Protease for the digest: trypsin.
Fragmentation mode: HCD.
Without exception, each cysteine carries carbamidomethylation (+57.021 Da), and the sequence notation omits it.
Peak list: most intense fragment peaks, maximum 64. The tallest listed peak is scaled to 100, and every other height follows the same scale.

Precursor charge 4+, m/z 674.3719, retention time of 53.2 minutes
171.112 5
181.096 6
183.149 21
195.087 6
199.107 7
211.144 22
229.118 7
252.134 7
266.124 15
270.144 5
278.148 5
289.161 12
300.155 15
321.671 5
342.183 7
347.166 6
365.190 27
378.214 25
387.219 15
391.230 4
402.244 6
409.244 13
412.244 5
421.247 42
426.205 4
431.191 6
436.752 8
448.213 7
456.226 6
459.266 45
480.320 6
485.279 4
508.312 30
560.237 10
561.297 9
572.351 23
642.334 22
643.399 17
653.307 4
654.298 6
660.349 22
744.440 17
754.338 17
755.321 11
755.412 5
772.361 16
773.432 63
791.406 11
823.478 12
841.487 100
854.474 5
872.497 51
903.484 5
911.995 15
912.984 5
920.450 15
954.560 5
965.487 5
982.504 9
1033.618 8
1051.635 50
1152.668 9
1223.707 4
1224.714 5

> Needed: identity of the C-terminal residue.
Residue: arginine (R).

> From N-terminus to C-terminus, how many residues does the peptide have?
Peptide length = 28 residues.

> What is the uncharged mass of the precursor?
2693.458 Da, i.e. (m/z − 1.00728) × 4.

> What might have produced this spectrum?
1. GHAVPPTLVPLMNGSATPLPTALGLGGR (confidence 99%)

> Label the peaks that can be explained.
289.161 y3, 402.244 y4, 459.266 y5, 572.351 y6, 744.440 y8, 841.487 y9, 421.247 y9(2+), 954.560 y10, 1051.635 y11, 1152.668 y12, 1223.707 y13, 911.995 y19(2+), 195.087 b2, 266.124 b3, 365.190 b4, 660.349 b7, 773.432 b8, 387.219 b8(2+), 872.497 b9, 436.752 b9(2+), 485.279 b10(2+), 823.478 y9-H2O, 412.244 y9-H2O(2+), 1033.618 y11-H2O, 903.484 y19-NH3(2+), 642.334 b7-H2O, 321.671 b7-H2O(2+), 755.412 b8-H2O, 378.214 b8-H2O(2+), 171.112 int(AV), 181.096 int(PT-H2O), 183.149 int(PL-CO), 199.107 int(PT), 211.144 int(PL), 252.134 int(ATP-H2O), 270.144 int(ATP), 342.183 int(PLM), 409.244 int(PPTL), 456.226 int(PLMN), 508.312 int(PPTLV), 1224.714 y13 iso1

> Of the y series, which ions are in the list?
y3, y4, y5, y6, y8, y9, y10, y11, y12, y13 and y19.